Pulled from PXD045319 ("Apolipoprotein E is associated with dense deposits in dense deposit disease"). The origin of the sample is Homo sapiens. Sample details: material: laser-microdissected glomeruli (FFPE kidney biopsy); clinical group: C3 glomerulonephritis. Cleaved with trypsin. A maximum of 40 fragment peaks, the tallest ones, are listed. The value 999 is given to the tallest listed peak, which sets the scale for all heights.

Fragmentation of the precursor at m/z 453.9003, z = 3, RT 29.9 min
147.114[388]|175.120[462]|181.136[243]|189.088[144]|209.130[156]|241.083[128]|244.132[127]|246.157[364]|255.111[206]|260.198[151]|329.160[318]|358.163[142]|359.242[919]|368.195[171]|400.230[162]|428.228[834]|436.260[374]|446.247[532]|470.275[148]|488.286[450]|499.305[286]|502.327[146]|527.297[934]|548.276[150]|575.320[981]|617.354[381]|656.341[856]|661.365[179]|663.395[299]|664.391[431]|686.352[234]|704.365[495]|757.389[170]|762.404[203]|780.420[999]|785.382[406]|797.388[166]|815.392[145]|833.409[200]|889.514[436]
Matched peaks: [(175.120, "y1"), (246.157, "y2"), (329.160, "b2"), (358.163, "int VEE"), (359.242, "y3"), (400.230, "a3"), (428.228, "b3"), (470.275, "y4-H2O"), (488.286, "y4"), (499.305, "a4"), (527.297, "b4"), (575.320, "y5"), (656.341, "b5"), (686.352, "y6-H2O"), (704.365, "y6"), (757.389, "a6"), (785.382, "b6"), (815.392, "y7-H2O"), (833.409, "y7")]
Peptide call: (cam)-DRVVEESELAR
Conf.: 75%